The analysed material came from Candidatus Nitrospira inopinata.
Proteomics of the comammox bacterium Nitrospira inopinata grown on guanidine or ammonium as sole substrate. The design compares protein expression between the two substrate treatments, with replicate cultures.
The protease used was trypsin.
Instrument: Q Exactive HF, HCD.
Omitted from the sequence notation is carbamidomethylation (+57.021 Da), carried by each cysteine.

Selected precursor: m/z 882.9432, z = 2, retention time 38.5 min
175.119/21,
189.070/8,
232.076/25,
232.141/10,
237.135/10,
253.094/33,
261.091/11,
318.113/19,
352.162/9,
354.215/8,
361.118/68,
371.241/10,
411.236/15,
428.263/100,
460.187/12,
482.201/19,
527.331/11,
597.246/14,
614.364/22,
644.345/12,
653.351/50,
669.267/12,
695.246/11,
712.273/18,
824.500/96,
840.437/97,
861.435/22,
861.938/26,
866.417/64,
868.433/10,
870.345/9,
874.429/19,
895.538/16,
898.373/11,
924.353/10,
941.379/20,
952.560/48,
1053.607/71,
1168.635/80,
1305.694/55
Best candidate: [Carbamyl]-GMEVHDTGAPISVPVGR
Confidence: 0.90
Mods: carbamylation on the N-terminus
Chemical formula: C74H121N23O25S
Theoretical neutral mass: 1763.8625 Da
Error: +5.3 ppm
Intensity explained: 72%
Cleavages seen: 13 of 16
Species: Candidatus Nitrospira
Order not fixed by the main ion series: G1-M2, P10-I11, P14-V15
Fragment assignments: 175.119 -> y1, 232.076 -> b2, 232.141 -> y2, 237.135 -> int. VH, 253.094 -> int. HD, 261.091 -> int. ME, 352.162 -> int. VHD, 361.118 -> b3, 411.236 -> y4-NH3, 428.263 -> y4, 460.187 -> b4, 527.331 -> y5, 597.246 -> b5, 614.364 -> y6, 644.345 -> y13-H2O²⁺, 653.351 -> y13²⁺, 712.273 -> b6, 824.500 -> y8, 870.345 -> b8, 874.429 -> prec-NH3²⁺, 895.538 -> y9, 941.379 -> b9, 952.560 -> y10, 1053.607 -> y11, 1168.635 -> y12, 1305.694 -> y13